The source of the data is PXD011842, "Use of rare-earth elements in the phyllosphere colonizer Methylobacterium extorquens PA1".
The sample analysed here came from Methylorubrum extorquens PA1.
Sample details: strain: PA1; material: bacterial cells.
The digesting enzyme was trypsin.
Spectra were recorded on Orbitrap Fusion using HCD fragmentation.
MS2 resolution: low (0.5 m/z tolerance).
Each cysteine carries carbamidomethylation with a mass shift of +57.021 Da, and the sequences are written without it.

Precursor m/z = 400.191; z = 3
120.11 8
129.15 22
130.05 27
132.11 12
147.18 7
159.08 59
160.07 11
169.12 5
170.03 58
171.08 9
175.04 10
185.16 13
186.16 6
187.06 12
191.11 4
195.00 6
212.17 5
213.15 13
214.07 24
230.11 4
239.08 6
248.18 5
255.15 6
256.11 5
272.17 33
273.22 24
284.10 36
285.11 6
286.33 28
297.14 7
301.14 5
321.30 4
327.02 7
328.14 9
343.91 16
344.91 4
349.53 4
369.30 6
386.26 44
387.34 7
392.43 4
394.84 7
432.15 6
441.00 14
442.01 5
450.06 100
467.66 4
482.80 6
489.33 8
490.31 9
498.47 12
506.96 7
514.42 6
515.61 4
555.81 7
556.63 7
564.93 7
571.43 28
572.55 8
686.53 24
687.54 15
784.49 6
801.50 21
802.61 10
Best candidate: WNPDDGKNPR (secure, 99%)
Modifications: none; Molecular formula: C51H75N17O17; Backbone bonds with an ion: 9 of 9; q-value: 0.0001; Precursor neutral mass: 1197.551 Da
Fragment annotation: y1 = 175.04, y2 = 272.17, y3 = 386.26, y4 = 514.42, y5 = 571.43, y5 2+ = 286.33, y6 = 686.53, y6 2+ = 343.91, y7 = 801.50, y8 2+ = 450.06, y9 2+ = 506.96, b2 = 301.14, y8-H2O 2+ = 441.00, b2-NH3 = 284.10, imm W = 159.08, y3 iso1 = 387.34, y5 iso1 = 572.55, y7 iso1 = 802.61